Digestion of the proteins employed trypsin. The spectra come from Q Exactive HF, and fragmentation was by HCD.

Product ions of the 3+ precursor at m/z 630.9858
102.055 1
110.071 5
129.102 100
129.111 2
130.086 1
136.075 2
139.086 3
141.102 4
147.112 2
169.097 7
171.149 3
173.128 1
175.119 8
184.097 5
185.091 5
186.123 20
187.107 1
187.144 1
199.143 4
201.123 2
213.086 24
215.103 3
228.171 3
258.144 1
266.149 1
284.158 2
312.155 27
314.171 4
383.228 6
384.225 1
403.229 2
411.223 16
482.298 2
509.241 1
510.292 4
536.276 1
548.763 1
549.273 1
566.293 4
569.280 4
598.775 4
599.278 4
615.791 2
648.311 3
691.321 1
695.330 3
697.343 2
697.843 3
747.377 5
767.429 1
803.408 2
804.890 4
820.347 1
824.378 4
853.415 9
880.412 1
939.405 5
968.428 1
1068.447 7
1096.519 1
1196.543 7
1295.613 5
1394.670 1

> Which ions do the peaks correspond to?
mz,ion
175.119,y1+
403.229,y2+
566.293,y3+
695.330,y4+
824.378,y5+
939.405,y6+
1068.447,y7+
1196.543,y8+
598.775,y8++
1295.613,y9+
648.311,y9++
1394.670,y10+
697.843,y10++
747.377,y11++
804.890,y12++
853.415,y13++
569.280,y13+++
186.123,b2+
169.097,b2-NH3+
266.149,b3-NH3+
312.155,internal PDV
314.171,internal DVV
411.223,internal PDVV
510.292,internal PDVVV
102.055,Imm-E
136.075,Imm-Y
599.278,y8++ isotope

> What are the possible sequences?
GKPDVVVKEDEEYK[Succinyl]R
Match probability: 99%
Runners-up: -